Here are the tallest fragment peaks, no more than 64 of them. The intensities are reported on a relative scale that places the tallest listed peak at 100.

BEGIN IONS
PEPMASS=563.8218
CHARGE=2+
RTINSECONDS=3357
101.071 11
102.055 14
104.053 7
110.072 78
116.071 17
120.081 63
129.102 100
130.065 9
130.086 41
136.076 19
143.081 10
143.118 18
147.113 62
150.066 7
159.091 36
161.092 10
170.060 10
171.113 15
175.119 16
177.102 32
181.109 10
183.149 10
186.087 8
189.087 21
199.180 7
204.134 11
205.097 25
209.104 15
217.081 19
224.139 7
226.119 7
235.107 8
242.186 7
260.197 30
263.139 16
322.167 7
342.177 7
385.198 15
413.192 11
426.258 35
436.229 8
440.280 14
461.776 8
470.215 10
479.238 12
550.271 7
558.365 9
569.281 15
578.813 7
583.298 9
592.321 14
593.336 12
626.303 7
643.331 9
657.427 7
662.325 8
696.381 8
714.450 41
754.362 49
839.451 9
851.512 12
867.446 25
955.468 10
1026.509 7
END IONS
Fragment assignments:
m/z 129.10: y1-H2O
m/z 110.07: imm(H)
m/z 120.08: imm(F)
m/z 147.11: y1
m/z 754.36: b8
m/z 130.09: y1-NH3
m/z 714.45: y7
m/z 426.26: y8++
m/z 177.10: a2
m/z 260.20: y2
m/z 205.10: b2
m/z 867.45: b9
m/z 385.20: a4
m/z 209.10: int. AH
m/z 569.28: b6
m/z 851.51: y8
m/z 413.19: b4
m/z 101.07: imm(Q)
m/z 181.11: int. AH-CO
m/z 470.22: b5
m/z 839.45: a9
m/z 558.37: y5
m/z 461.78: y9++
m/z 186.09: int. GQ
m/z 626.30: b7
m/z 242.19: y2-H2O
m/z 342.18: int. GVGQ
m/z 657.43: y6
Rank 1: GFAHGVGQIIK
Conf.: 99%
Mods: none | Calculated monoisotopic mass: 1125.6295 Da | Mass error: -0.4 ppm | Share of listed intensity explained: 64% | Protein match: Citrate transport protein (sea, Q7KSQ0) | Taxon: Drosophila melanogaster | Stretches of unproven order: G1-F2

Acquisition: The sample material stems from Drosophila melanogaster. Digestion protease: trypsin. The mass spectrometer used was Q Exactive, with HCD as the fragmentation method.